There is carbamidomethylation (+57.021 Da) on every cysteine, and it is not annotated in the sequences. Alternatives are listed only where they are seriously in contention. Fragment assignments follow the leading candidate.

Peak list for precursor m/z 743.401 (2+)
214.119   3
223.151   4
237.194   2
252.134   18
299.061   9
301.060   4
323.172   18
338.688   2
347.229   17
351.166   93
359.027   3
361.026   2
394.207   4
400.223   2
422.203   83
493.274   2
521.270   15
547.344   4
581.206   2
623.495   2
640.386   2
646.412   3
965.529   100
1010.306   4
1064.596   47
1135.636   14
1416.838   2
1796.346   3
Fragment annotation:
214.119	int AAA
252.134	a3+
323.172	a4+
347.229	y3+
351.166	b4+
394.207	a5+
422.203	b5+
493.274	a6+
521.270	b6+
547.344	y5+
646.412	y6+
965.529	y9+
1064.596	y10+
1135.636	y11+
Proposed peptide: [Gln->pyro-Glu]-QPAAAVGDFVTVTVK
Est. probability: 0.90
Not ruled out: nothing close
PTMs: cyclisation to pyroglutamate on the N-terminus
Elemental formula: C68H108N16O21
Matched intensity: 91%
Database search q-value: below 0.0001
Order taken from the database: Q1-A4, G7-F9, T11-V12, T13-K15

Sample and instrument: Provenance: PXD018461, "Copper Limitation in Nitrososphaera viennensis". The sample was obtained from Nitrososphaera viennensis EN76. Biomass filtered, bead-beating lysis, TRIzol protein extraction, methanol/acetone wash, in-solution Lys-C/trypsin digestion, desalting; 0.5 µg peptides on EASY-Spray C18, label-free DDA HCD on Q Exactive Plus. Sample conditions: strain: EN76; material: cells; treatment: copper limitation (TETA chelator); time: 13 days; extract: TRIzol protein extract. The digestion used trypsin. Analysis was carried out on Q Exactive Plus. The peak lists were processed by MaxQuant, which moves fragments of known charge to their 1+ m/z.